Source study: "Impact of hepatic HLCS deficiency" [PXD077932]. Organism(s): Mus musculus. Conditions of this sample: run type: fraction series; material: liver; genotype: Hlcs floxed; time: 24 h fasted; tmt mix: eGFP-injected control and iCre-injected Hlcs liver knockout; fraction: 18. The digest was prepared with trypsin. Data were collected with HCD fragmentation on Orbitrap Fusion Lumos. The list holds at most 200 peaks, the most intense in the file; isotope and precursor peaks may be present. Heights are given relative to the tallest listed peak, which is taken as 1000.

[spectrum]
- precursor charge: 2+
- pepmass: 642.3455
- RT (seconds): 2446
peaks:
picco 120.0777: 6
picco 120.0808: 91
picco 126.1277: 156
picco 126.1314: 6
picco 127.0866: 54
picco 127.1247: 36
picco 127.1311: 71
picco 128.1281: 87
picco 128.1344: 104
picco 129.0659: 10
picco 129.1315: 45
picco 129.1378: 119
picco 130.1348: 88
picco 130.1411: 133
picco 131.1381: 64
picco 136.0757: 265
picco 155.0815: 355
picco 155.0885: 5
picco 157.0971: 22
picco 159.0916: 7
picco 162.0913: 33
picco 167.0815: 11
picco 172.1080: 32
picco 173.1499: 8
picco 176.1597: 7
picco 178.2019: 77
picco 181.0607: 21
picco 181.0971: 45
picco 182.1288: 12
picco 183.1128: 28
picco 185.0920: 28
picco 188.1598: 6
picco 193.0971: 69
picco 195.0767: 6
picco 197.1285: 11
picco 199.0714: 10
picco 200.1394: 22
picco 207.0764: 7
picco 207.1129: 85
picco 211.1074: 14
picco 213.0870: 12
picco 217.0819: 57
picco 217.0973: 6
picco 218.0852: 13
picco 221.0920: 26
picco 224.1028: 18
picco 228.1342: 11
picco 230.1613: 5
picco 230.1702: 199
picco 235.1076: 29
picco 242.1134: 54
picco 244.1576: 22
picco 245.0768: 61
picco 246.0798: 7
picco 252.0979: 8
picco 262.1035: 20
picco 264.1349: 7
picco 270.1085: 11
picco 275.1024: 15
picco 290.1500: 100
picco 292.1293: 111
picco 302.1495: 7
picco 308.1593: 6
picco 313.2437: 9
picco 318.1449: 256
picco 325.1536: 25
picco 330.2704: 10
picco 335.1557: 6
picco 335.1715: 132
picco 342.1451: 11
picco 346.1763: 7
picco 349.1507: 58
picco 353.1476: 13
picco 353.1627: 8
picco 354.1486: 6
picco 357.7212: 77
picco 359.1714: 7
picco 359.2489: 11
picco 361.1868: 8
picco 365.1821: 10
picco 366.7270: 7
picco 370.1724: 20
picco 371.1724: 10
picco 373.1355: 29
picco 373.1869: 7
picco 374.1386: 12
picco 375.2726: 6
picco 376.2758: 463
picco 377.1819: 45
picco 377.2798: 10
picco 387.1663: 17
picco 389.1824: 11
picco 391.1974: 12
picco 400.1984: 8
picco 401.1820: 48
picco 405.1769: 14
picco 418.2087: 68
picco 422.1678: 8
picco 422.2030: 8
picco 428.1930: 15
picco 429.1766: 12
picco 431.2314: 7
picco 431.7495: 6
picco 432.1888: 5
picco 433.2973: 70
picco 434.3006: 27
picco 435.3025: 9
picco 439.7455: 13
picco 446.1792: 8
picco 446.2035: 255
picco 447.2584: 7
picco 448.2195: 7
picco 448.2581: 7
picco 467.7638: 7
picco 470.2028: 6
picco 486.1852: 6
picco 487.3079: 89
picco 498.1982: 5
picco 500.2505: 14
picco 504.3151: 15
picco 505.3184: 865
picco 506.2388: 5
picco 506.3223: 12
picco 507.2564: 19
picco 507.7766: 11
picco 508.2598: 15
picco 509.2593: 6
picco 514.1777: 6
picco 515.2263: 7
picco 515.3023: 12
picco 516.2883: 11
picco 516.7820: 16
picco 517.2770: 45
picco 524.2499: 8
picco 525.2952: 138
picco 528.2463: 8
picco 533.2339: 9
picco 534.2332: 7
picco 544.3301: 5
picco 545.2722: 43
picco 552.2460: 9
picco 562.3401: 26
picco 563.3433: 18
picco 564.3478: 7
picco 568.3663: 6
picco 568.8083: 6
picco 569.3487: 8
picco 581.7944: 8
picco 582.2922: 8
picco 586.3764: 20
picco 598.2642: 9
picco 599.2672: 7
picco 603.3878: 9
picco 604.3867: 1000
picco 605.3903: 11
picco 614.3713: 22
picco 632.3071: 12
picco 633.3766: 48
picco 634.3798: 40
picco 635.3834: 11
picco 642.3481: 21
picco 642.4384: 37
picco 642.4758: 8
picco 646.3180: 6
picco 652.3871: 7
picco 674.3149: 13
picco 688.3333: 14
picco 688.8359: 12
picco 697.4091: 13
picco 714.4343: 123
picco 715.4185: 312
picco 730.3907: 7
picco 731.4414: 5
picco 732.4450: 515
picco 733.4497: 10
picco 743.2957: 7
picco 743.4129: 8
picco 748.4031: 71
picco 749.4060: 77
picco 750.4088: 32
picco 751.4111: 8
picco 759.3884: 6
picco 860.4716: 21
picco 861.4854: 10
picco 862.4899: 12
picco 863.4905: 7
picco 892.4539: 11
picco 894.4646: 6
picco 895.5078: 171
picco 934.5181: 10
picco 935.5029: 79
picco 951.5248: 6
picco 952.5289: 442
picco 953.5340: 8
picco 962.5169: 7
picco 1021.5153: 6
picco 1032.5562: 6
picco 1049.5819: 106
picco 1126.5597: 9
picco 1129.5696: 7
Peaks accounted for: 376.2758 (y_1), 505.3184 (y_2), 604.3867 (y_3), 732.4450 (y_4), 366.7270 (y_4^2), 895.5078 (y_5), 952.5289 (y_6), 1049.5819 (y_7), 525.2952 (y_7^2), 568.8083 (y_8^2), 235.1076 (b_2), 389.1824 (b_4), 552.2460 (b_5), 359.2489 (y_1-17), 487.3079 (y_2-18), 586.3764 (y_3-18), 714.4343 (y_4-18), 715.4185 (y_4-17), 357.7212 (y_4-18^2), 439.7455 (y_5-17^2), 934.5181 (y_6-18), 935.5029 (y_6-17), 467.7638 (y_6-18^2), 1032.5562 (y_7-17), 516.2883 (y_7-18^2), 516.7820 (y_7-17^2), 217.0973 (b_2-18), 207.1129 (a_2), 361.1868 (a_4), 524.2499 (a_5), 642.3481 (p^2), 127.0866 (int PG-28), 155.0815 (int PG), 157.0971 (int SP-28), 167.0815 (int SP-18), 185.0920 (int SP), 193.0971 (int GY-28), 200.1394 (int QV-28), 221.0920 (int GY), 224.1028 (int SPG-18), 228.1342 (int QV), 242.1134 (int SPG), 264.1349 (int YQ-28), 292.1293 (int YQ), 318.1449 (int PGY), 349.1507 (int GYQ), 391.1974 (int YQV), 405.1769 (int SPGY), 446.2035 (int PGYQ), 448.2195 (int GYQV), 545.2722 (int PGYQV), 674.3149 (int PGYQVE), 120.0808 (immonium F), 136.0757 (immonium Y), 230.1702 (tag ion), 126.1277 (reporter ion), 126.1314 (reporter ion), 127.1247 (reporter ion), 127.1311 (reporter ion), 128.1281 (reporter ion), 128.1344 (reporter ion), 129.1315 (reporter ion), 129.1378 (reporter ion), 130.1348 (reporter ion), 130.1411 (reporter ion), 131.1381 (reporter ion), 377.2798 (y_1 M+1), 506.3223 (y_2 M+1), 605.3903 (y_3 M+1), 733.4497 (y_4 M+1), 953.5340 (y_6 M+1)
Possible identities:
1. FSPGYQVEK(tmt) (99%)
Modified residues: a TMT 6/10/11-plex tag on K9
Error: +0.3 ppm
Matched intensity: 77%
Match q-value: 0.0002
Protein match: UDP-glucuronosyltransferase (Ugt2b35, Q8BJL9)
Residues: 174-182